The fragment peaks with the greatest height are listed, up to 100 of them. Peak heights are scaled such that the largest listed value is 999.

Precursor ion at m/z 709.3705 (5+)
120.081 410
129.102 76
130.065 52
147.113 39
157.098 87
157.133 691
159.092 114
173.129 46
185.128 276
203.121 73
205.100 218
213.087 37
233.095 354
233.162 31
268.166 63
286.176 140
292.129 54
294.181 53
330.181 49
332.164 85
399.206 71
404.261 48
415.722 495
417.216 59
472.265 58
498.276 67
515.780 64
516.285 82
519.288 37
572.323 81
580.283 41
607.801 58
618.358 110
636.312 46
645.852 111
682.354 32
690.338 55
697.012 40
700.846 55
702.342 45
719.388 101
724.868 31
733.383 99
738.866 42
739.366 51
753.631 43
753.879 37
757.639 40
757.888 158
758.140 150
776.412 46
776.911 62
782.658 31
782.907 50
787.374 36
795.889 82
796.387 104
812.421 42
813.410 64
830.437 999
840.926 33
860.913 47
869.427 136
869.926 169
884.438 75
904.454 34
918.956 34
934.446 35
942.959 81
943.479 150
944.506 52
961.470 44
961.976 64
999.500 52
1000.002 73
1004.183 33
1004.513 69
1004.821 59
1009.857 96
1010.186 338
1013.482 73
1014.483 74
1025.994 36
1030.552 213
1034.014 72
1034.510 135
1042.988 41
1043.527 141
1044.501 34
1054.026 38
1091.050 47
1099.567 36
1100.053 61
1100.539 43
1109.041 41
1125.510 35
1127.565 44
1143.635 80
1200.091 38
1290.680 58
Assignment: ALTMVPAGKIHDKEEANWNFFLSLPDVDRTK (confidence 99%)
Formula: C160H248N42O47S | Theoretical neutral mass: 3541.8028 Da | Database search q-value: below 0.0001 | From protein: Pyruvate flavodoxin/ferredoxin oxidoreductase domain protein (Amuc_0799, B2UQ98) | Protein's organism: Akkermansia muciniphila | Observed mass: 3541.816 Da | Stretches of unproven order: A1-L2, P6-W18, R29-T30
Assigned peaks:
| m/z | ion |
|---|---|
| 120.081 | immonium F |
| 129.102 | y1-H2O |
| 147.113 | y1 |
| 157.133 | a2 |
| 159.092 | immonium W |
| 185.128 | b2 |
| 205.100 | TM-CO internal |
| 213.087 | PD internal |
| 233.095 | TM internal |
| 268.166 | b3-H2O |
| 286.176 | b3 |
| 332.164 | TMV internal |
| 399.206 | b4-H2O |
| 404.261 | y3 |
| 415.722 | y7++ |
| 417.216 | b4 |
| 472.265 | y8++ |
| 498.276 | b5-H2O |
| 515.780 | y9++ |
| 516.285 | b5 |
| 519.288 | y4 |
| 572.323 | y10++ |
| 618.358 | y5 |
| 645.852 | y11++ |
| 719.388 | y12++ |
| 733.383 | y6 |
| 776.412 | y13++ |
| 776.911 | y13++ M+1 |
| 812.421 | y7-H2O |
| 813.410 | y7-NH3 |
| 830.437 | y7 |
| 1009.857 | y26+++ |
| 1010.186 | y26+++ M+1 |
| 1030.552 | y9 |
| 1143.635 | y10 |
Likely also present: FGSLEAMMKEFK [z=2] - b3 292.129, y2 294.181, y5 682.354, y7 884.438, y8 1013.482

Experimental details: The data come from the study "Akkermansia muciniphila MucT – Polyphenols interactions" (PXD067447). The sample analysed here came from Akkermansia muciniphila ATCC BAA-835. Sample conditions: strain: MucT (ATCC BAA-835); material: cells; medium: basal medium; treatment: vehicle control; time: 21 h. Protease used: trypsin. Mass spectrometer: Orbitrap Exploris 480. Fragmentation method: HCD.